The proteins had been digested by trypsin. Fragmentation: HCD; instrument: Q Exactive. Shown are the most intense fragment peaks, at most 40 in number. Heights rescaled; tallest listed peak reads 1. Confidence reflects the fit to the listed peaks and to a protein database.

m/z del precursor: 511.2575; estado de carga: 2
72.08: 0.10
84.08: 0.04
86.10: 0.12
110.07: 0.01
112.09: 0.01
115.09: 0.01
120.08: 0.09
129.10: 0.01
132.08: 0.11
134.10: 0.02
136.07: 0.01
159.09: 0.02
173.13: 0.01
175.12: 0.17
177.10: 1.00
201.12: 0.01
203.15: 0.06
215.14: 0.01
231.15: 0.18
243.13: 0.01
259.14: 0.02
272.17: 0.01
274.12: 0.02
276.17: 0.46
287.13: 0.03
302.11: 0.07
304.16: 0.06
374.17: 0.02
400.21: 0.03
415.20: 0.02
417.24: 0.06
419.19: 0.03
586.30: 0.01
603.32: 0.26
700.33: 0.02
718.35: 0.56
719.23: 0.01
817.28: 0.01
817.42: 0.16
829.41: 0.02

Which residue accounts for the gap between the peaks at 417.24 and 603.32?
A difference of 186.08 is observed; it matches tryptophan (W), residue mass 186.08.

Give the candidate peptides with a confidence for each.
[Carbamidomethyl]-FVDWIER, probable, 90%

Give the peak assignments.
y_1+ 175.12
y_3+ 417.24
y_4+ 603.32
y_6+ 817.42
b_2+ 304.16
b_3+ 419.19
b_5+ 718.35
y_2-NH3+ 287.13
y_3-NH3+ 400.21
y_4-NH3+ 586.30
b_5-H2O+ 700.33
a_1+ 177.10
a_2+ 276.17
int. IE-CO 215.14
int. IE 243.13
int. DW-CO 274.12
int. DW 302.11
int. DWI 415.20
imm(V) 72.08
imm(L/I) 86.10
imm(R-NH3) 112.09
imm(F) 120.08
imm(W) 159.09

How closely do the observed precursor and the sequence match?
Error -2.4 ppm vs. calculated m/z 511.2587.

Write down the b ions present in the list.
b2, b3 and b5.